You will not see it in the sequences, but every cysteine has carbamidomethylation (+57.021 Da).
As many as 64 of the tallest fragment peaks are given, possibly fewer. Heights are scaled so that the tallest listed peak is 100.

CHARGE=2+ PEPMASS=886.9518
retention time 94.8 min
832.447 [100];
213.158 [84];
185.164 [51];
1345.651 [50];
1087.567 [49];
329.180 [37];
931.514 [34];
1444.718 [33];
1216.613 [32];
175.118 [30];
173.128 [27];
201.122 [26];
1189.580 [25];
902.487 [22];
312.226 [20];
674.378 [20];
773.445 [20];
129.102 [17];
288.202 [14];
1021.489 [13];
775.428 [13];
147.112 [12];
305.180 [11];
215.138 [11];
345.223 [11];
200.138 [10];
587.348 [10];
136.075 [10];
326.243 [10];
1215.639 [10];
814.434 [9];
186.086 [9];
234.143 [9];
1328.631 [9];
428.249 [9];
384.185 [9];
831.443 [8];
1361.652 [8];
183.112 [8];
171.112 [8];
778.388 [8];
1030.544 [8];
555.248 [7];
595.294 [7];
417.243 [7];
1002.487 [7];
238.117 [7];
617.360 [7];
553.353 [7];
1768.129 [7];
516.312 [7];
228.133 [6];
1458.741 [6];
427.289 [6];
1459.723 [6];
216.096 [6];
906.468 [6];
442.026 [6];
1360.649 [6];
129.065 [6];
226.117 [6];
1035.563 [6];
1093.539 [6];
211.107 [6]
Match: SLQVEEGQESVLEAVR, almost certain, 98%
Molecular formula: C74H125N21O29
Share of listed intensity explained: 36%
Stretches of unproven order: S1-L2, S10-V11, L12-E13, A14-V15
Matched peaks: 173.128 (a2), 175.118 (y1), 183.112 (b2-H2O), 201.122 (b2), 329.180 (b3), 345.223 (y3), 428.249 (b4), 587.348 (y5), 773.445 (y7), 902.487 (y8), 1030.544 (y9), 1087.567 (y10), 1216.613 (y11), 1328.631 (y12-NH3), 1345.651 (y12), 1444.718 (y13)

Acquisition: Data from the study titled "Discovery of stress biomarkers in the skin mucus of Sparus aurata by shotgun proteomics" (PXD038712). The sample was obtained from Sparus aurata. The sample: material: skin mucus; treatment: hypoxia. The proteins underwent trypsin digestion. MS used: Q Exactive.